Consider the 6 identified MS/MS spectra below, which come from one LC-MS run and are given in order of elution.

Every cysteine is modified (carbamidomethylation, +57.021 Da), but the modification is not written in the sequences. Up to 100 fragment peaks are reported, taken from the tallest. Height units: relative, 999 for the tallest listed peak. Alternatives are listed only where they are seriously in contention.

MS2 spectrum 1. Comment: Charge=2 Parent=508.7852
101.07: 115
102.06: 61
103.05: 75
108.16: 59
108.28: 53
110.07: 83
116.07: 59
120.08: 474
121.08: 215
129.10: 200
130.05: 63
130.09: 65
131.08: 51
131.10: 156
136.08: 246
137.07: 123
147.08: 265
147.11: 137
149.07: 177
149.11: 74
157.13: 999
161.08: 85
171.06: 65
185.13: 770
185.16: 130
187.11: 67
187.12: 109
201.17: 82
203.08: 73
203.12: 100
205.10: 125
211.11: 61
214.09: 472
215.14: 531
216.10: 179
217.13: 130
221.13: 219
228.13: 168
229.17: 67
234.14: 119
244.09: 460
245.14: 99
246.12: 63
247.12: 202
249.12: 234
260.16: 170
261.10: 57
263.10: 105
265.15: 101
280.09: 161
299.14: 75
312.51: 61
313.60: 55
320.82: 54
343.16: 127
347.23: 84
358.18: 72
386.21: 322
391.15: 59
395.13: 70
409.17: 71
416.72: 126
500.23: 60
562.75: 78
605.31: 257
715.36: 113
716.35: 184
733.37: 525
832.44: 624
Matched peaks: [(101.07, "imm Q"), (102.06, "imm E"), (129.10, "y_1-H2O"), (130.09, "y_1-NH3"), (147.11, "y_1"), (157.13, "a_2"), (185.13, "b_2"), (234.14, "y_2"), (347.23, "y_3"), (358.18, "y_6-H2O^2+"), (416.72, "y_7^2+"), (605.31, "y_5"), (715.36, "y_6-H2O"), (716.35, "y_6-NH3"), (733.37, "y_6"), (832.44, "y_7")]
Interpretation: ALVQEELSK
How sure: 0.99
Calculated monoisotopic mass: 1015.5550 Da
Order not fixed by the main ion series: A1-L2

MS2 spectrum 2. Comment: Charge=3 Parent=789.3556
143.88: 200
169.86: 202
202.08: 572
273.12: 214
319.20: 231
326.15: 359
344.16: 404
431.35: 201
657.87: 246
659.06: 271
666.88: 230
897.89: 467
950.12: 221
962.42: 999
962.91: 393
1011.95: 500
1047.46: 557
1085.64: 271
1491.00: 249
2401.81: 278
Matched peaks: [(202.08, "b_3"), (273.12, "b_4"), (319.20, "y_3"), (326.15, "b_5-H2O"), (344.16, "b_5"), (897.89, "y_17^2+"), (962.42, "y_18^2+"), (1011.95, "y_19^2+"), (1047.46, "y_20^2+")]
Interpretation: SGGAAVESAADEEGEDKDSEITAK
How sure: 0.90
Calculated monoisotopic mass: 2365.0405 Da
Order not fixed by the main ion series: S1-G3, S8-I21, T22-K24

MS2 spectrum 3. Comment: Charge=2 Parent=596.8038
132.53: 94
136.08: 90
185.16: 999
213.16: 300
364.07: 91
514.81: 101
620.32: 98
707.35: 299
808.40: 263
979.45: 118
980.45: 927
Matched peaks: [(185.16, "a_2"), (213.16, "b_2"), (620.32, "y_6"), (707.35, "y_7"), (808.40, "y_8"), (980.45, "y_10")]
Interpretation: VLGDTSGSMLGR
How sure: 0.90
Calculated monoisotopic mass: 1191.5918 Da
Order not fixed by the main ion series: V1-L2, G3-D4, G7-R12

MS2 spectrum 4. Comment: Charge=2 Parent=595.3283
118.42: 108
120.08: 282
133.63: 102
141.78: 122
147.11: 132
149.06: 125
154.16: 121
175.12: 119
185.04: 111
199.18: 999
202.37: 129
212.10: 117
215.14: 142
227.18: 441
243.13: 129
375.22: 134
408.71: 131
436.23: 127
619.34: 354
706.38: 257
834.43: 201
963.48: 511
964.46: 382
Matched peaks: [(120.08, "imm F"), (147.11, "y_1"), (199.18, "a_2"), (215.14, "internal LE-CO"), (227.18, "b_2"), (243.13, "internal LE"), (375.22, "y_3"), (408.71, "y_7-H2O^2+"), (619.34, "y_5"), (706.38, "y_6"), (834.43, "y_7"), (963.48, "y_8")]
Interpretation: LLEQSPFVEK
How sure: 0.99
Calculated monoisotopic mass: 1188.6390 Da
Order not fixed by the main ion series: P6-F7, V8-E9

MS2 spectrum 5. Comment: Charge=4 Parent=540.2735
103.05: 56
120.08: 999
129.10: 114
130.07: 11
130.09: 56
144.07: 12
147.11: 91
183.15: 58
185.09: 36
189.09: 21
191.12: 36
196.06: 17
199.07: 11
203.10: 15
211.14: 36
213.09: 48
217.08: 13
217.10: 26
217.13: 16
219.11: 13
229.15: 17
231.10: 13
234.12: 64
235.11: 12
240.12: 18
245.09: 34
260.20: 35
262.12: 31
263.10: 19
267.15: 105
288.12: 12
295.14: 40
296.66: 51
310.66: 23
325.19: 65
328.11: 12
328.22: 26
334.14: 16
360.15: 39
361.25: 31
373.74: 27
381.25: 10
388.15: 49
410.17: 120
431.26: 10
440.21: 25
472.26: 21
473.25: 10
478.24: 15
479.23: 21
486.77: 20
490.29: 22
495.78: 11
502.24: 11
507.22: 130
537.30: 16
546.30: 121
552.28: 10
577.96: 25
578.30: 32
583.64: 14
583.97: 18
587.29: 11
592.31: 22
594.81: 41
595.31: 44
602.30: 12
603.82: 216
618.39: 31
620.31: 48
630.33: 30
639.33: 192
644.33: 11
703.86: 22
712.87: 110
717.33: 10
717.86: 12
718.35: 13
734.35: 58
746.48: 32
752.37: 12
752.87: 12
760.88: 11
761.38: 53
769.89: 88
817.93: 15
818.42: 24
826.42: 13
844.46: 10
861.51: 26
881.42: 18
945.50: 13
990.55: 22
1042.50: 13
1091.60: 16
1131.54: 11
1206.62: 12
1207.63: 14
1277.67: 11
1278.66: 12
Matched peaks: [(120.08, "imm F"), (129.10, "y_1-H2O"), (130.09, "y_1-NH3"), (147.11, "y_1"), (183.15, "internal PL-CO"), (185.09, "internal DP-CO"), (191.12, "internal FA-CO"), (203.10, "internal TE-CO"), (211.14, "internal PL"), (213.09, "internal DP"), (219.11, "internal FA"), (231.10, "internal TE"), (234.12, "internal NF-CO"), (235.11, "internal FD-CO"), (260.20, "y_2"), (262.12, "internal NF"), (263.10, "internal FD"), (267.15, "a_2"), (288.12, "internal ADT"), (295.14, "b_2"), (325.19, "internal PLN"), (334.14, "internal FAD"), (360.15, "internal FDP"), (361.25, "y_3"), (373.74, "y_6^2+"), (410.17, "b_3"), (431.26, "y_7^2+"), (440.21, "internal DPLN"), (479.23, "a_4"), (486.77, "y_8-H2O^2+"), (490.29, "y_4"), (495.78, "y_8^2+"), (507.22, "b_4"), (537.30, "y_9-H2O^2+"), (546.30, "y_9^2+"), (583.64, "y_15^3+"), (583.97, "y_15^3+ M+1"), (592.31, "a_5"), (594.81, "y_10-H2O^2+"), (595.31, "y_10-NH3^2+"), (602.30, "b_5-H2O"), (603.82, "y_10^2+"), (618.39, "y_5"), (620.31, "b_5"), (630.33, "y_11-H2O^2+"), (639.33, "y_11^2+"), (703.86, "y_12-H2O^2+"), (712.87, "y_12^2+"), (717.33, "b_6-NH3"), (734.35, "b_6"), (746.48, "y_6"), (760.88, "y_13-H2O^2+"), (761.38, "y_13-NH3^2+"), (769.89, "y_13^2+"), (826.42, "y_14^2+"), (861.51, "y_7"), (881.42, "b_7"), (990.55, "y_8"), (1091.60, "y_9"), (1206.62, "y_10"), (1207.63, "y_10 M+1"), (1277.67, "y_11"), (1278.66, "y_11 M+1")]
Interpretation: FFDPLNFADTEDKKETLK
How sure: 0.99
Calculated monoisotopic mass: 2157.0630 Da
Order not fixed by the main ion series: none

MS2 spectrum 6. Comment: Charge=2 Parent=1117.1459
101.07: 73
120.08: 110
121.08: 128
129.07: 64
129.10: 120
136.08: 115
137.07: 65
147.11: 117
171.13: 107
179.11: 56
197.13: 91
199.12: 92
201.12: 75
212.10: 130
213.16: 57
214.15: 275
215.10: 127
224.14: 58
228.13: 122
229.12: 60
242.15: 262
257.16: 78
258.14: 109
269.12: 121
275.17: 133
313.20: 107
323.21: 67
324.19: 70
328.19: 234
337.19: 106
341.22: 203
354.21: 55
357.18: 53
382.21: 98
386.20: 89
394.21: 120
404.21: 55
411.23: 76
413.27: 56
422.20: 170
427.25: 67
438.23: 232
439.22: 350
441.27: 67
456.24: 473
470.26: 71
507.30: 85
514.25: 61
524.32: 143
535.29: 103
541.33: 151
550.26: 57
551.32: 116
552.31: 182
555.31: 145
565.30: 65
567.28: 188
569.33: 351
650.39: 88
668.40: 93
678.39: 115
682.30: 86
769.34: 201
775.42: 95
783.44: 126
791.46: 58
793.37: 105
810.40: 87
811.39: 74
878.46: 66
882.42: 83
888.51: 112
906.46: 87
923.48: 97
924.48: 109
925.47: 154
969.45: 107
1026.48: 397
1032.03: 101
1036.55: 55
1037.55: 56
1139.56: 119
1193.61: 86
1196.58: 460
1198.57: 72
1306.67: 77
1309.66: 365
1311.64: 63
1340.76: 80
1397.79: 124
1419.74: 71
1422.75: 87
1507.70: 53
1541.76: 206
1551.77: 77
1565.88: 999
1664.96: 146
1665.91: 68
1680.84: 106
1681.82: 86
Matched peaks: [(101.07, "a_1"), (129.10, "y_1-H2O"), (147.11, "y_1"), (214.15, "a_2"), (224.14, "b_2-H2O"), (242.15, "b_2"), (323.21, "b_3-H2O"), (324.19, "b_3-NH3"), (328.19, "internal IVD"), (341.22, "b_3"), (427.25, "internal VDIV"), (438.23, "b_4-H2O"), (439.22, "b_4-NH3"), (441.27, "internal IVDI"), (456.24, "b_4"), (541.33, "y_5-H2O"), (551.32, "b_5-H2O"), (552.31, "b_5-NH3"), (565.30, "internal PAGPEL"), (569.33, "b_5"), (650.39, "b_6-H2O"), (668.40, "b_6"), (775.42, "y_7"), (783.44, "y_15^2+"), (888.51, "y_8"), (1340.76, "y_12"), (1397.79, "y_13"), (1565.88, "y_15"), (1664.96, "y_16")]
Interpretation: QIVDIVPAGPELIISEGELIK
How sure: 0.90
Calculated monoisotopic mass: 2232.2617 Da
Order not fixed by the main ion series: Q1-I2, P7-A8, P10-I13, S15-I20

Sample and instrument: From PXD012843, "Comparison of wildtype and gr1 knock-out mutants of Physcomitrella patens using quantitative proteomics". Source species: Physcomitrium patens. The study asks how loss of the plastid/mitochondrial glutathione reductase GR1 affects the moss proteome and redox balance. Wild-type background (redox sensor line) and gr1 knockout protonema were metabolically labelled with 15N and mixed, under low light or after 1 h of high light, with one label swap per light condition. The sample: material: protonema; treatment: low light; mixed genotypes: wild type background (plastid roGFP2 sensor line) and gr1 knockout. Protein digestion was performed with trypsin. Mass spectrometer: Q Exactive. Fragmentation method: HCD.